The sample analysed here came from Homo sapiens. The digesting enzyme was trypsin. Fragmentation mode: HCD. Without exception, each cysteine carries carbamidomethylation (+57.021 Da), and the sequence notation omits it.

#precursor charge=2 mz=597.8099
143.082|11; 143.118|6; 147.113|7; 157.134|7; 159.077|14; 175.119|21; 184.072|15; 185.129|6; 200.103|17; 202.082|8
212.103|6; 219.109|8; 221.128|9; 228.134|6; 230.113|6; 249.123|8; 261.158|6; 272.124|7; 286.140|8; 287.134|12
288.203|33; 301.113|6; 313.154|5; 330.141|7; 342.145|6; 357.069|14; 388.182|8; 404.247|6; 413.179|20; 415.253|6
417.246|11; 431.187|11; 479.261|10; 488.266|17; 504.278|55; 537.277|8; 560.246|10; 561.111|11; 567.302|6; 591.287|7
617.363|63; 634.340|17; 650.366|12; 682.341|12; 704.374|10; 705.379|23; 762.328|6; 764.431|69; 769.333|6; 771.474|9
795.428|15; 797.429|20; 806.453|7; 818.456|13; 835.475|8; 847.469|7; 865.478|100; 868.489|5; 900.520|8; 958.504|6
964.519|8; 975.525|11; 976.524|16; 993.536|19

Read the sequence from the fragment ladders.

Precursor m/z 597.8099 at 2+ works out to 1193.605 Da neutral mass.

y ladder, read from the C-terminal end, beginning with water plus a proton (19.018):
y1 175.119: +156.101 = R
y2 288.203: +113.084 = L/I
y3 417.246: +129.043 = E
y4 504.278: +87.032 = S
y5 617.363: +113.085 = L/I
y6 764.431: +147.068 = F
y7 865.478: +101.047 = T
y8 993.536: +128.058 = Q
Final y -> MH+: 201.08 = maybe N + S; order not shown

Here is the b series, read from the N-terminus and starting from a proton (1.007):
b2 202.082: +201.075 = maybe N + S; order not shown
b3 330.141: +128.059 = Q
b4 431.187: +101.046 = T

That gives <201.075>QTFLSELR; these steps do not settle the rest. Each L may be isoleucine.

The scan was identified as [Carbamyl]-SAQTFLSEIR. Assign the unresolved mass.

- [Carbamyl]-SA: calculated 201.075, observed 201.075
Calculated mass 1193.604 Da; observed 1193.605 Da.

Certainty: very strong
Peak assignments:
- y1, 175.119
- b2-18, 184.072
- internal AQ, 200.103
- b2, 202.082
- internal QT-18, 212.103
- internal TF-28, 221.128
- internal QT, 230.113
- internal TF, 249.123
- internal FL, 261.158
- y2, 288.203
- b3, 330.141
- b4-18, 413.179
- y3, 417.246
- b4, 431.187
- y8-18(2+), 488.266
- y4, 504.278
- b5-18, 560.246
- y5, 617.363
- y6, 764.431
- y7-18, 847.469
- y7, 865.478
- y8-18, 975.525
- y8, 993.536